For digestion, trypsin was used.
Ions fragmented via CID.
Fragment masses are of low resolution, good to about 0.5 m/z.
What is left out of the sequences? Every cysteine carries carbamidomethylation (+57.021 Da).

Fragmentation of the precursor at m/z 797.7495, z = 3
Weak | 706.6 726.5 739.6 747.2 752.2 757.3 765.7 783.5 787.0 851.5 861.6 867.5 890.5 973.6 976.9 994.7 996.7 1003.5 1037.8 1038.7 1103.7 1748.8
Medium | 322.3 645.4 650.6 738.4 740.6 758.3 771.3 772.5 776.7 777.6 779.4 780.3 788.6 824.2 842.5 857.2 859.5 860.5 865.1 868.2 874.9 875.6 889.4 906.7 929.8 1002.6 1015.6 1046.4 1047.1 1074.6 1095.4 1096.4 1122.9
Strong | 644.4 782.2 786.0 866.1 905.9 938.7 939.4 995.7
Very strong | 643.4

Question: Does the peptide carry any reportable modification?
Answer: None to report.

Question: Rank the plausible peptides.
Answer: EAVSEFIILTTLSQSEPPSSQK 99%

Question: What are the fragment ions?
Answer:
322.3,y6++
643.4,y6
644.4,y6 13C
650.6,b12-H2O++
752.2,y14++
842.5,y8-NH3
859.5,y8
860.5,y8 13C
865.1,y16++
866.1,b16-H2O++
874.9,b16++
889.4,b8
890.5,b8 13C
938.7,y17++
1002.6,b9
1003.5,b9 13C
1015.6,b19++
1074.6,y10
1103.7,b10
1748.8,b16

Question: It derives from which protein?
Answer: Mitochondria-eating protein C-terminal domain-containing protein (CGI_10002917, K1QK25), residues 558 to 579; number of other genes with the same peptide: 1.

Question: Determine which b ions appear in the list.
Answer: b8, b9, b10, b16 and b19.